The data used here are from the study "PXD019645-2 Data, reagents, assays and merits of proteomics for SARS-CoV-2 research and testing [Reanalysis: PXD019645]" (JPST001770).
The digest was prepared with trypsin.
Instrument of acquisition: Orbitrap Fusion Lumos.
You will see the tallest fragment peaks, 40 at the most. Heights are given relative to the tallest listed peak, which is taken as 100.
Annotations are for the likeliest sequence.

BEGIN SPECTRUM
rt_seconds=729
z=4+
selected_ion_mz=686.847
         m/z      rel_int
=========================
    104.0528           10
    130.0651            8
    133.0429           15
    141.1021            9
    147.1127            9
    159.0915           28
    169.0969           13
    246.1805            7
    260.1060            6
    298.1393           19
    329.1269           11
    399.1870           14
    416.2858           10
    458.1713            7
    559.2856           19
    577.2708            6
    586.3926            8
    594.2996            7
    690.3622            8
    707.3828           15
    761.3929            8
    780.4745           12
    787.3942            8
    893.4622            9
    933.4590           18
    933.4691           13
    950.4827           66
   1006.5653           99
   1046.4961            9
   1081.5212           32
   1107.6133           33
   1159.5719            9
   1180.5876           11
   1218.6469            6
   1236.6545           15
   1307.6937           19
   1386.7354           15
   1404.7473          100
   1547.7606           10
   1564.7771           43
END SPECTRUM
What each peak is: 147.1127: y1, 246.1805: y2, 416.2858: y4, 586.3926: y6, 780.4745: y8, 1006.5653: y10, 1107.6133: y11, 1236.6545: y12, 1307.6937: y13, 1404.7473: y14, 1564.7771: y15, 594.2996: b5, 707.3828: b6, 893.4622: b7, 950.4827: b8, 1081.5212: b9, 1180.5876: b10, 1218.6469: y12-H2O, 1386.7354: y14-H2O, 1547.7606: y15-NH3, 577.2708: b5-NH3, 690.3622: b6-NH3, 933.4590: b8-NH3, 141.1021: internal PA-CO, 169.0969: internal PA, 260.1060: internal VC[Carbamidomethyl], 298.1393: internal PAE, 329.1269: internal C[Carbamidomethyl]PA, 399.1870: internal PAET, 458.1713: internal C[Carbamidomethyl]PAE, 104.0528: M immonium, 133.0429: C(cam) immonium, 159.0915: W immonium
First choice: QLHNTLWGMVC[Carbamidomethyl]PAETPEGHAVGLVK, probability 99%
Mods: carbamidomethylation on C11
Formula: C121H190N34O35S2
Share of listed intensity explained: 90%
Bonds covered: 16 of 24
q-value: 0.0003
Observed mass: 2743.359 Da
Residues the ladder does not order: Q1-T5, P16-E17, G18-H19, A20-V21, G22-L23